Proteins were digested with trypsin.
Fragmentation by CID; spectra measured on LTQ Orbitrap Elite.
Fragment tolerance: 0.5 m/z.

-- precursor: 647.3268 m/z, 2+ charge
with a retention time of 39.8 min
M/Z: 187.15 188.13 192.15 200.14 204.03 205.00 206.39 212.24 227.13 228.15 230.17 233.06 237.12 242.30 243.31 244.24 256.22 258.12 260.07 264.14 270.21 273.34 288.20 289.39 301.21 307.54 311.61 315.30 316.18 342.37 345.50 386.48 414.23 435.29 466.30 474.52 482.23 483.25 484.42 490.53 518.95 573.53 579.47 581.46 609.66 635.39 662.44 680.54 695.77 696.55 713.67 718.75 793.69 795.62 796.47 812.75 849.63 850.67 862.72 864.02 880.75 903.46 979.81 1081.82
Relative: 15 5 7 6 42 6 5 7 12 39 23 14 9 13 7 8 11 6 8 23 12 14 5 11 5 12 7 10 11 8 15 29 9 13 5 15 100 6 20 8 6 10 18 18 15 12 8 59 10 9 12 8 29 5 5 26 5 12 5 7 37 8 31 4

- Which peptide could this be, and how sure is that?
  GENLSLVVHGPGD (confident, 99%)

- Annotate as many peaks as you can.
  b2+ = 187.15; a3+ = 273.34; y3+ = 288.20; b3+ = 301.21; y4+ = 345.50; a4+ = 386.48; b4+ = 414.23; y5+ = 482.23; y5+ isotope = 483.25; b5-NH3+ = 484.42; y6+ = 581.46; y7-H2O+ = 662.44; y7+ = 680.54; b7+ = 713.67; y8+ = 793.69; b8-NH3+ = 795.62; b8+ = 812.75; y9-H2O+ = 862.72; y9+ = 880.75